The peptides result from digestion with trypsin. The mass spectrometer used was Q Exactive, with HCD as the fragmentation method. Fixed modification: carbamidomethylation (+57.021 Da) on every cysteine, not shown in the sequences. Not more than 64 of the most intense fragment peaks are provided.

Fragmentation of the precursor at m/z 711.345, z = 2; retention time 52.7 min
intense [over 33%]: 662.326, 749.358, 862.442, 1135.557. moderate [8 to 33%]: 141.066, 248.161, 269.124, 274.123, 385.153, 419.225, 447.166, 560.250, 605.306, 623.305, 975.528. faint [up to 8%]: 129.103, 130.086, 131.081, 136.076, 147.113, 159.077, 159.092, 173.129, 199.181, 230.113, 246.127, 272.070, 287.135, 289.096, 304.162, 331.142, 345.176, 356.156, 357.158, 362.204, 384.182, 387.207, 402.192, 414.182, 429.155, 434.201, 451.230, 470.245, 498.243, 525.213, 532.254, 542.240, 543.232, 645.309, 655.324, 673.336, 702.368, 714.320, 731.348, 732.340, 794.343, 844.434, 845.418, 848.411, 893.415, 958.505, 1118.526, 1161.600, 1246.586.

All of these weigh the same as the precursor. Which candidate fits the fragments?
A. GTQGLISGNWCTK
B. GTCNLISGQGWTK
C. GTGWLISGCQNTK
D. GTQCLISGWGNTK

D fits best. Match counts for b and y ions: 5 for A, 3 for B, 5 for C and 15 for D.

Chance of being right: 99%
Peaks accounted for:
ion	m/z
y1-H2O+	129.103
y1-NH3+	130.086
a2+	131.081
b2-H2O+	141.066
y1+	147.113
b2+	159.077
imm(W)	159.092
int(TQ)	230.113
int(CL-CO)	246.127
y2+	248.161
b3-H2O+	269.124
int(CL)	274.123
b3+	287.135
int(QC)	289.096
int(SGW)	331.142
y3-NH3+	345.176
y3+	362.204
int(CLI)	387.207
y4+	419.225
b4-H2O+	429.155
b4+	447.166
a5+	532.254
b5-H2O+	542.240
b5+	560.250
y5+	605.306
y11-H2O++	623.305
b6-H2O+	655.324
y6+	662.326
b6+	673.336
y7-H2O+	731.348
y7+	749.358
y8-H2O+	844.434
y8-NH3+	845.418
y8+	862.442
y9-NH3+	958.505
y9+	975.528
y10-NH3+	1118.526
y10+	1135.557
y11-NH3+	1246.586